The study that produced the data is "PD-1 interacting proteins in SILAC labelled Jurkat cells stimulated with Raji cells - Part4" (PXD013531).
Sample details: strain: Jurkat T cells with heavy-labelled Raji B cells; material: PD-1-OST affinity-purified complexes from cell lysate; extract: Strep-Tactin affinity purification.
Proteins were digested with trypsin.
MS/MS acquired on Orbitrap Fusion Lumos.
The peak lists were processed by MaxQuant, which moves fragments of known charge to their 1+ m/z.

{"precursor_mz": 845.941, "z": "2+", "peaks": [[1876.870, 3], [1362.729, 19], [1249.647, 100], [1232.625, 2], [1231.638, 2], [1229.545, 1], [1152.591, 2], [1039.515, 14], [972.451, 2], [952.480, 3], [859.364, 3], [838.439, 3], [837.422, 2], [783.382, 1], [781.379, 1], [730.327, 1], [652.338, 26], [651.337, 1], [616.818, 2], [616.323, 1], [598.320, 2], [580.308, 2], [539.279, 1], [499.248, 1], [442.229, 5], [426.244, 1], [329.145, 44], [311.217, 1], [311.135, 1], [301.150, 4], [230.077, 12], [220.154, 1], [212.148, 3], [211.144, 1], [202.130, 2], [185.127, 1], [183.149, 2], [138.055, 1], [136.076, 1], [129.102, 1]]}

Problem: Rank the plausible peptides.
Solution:
1) NDVLPLSNSVPEDVGK(+8.01) (confidence 99%)

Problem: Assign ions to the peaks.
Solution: 183.149 is internal-LP-CO; 211.144 is internal-LP; 212.148 is y2; 230.077 is b2; 301.150 is a3; 311.135 is b3-H2O; 311.217 is y3; 329.145 is b3; 426.244 is y4; 442.229 is b4; 499.248 is internal-PLSNS; 539.279 is b5; 598.320 is internal-PLSNSV; 616.323 is y12-H2O 2+; 616.818 is y12-NH3 2+; 652.338 is y6; 837.422 is parent-NH3 2+; 838.439 is y8; 952.480 is y9; 1152.591 is y11; 1231.638 is y12-H2O; 1232.625 is y12-NH3; 1249.647 is y12; 1362.729 is y13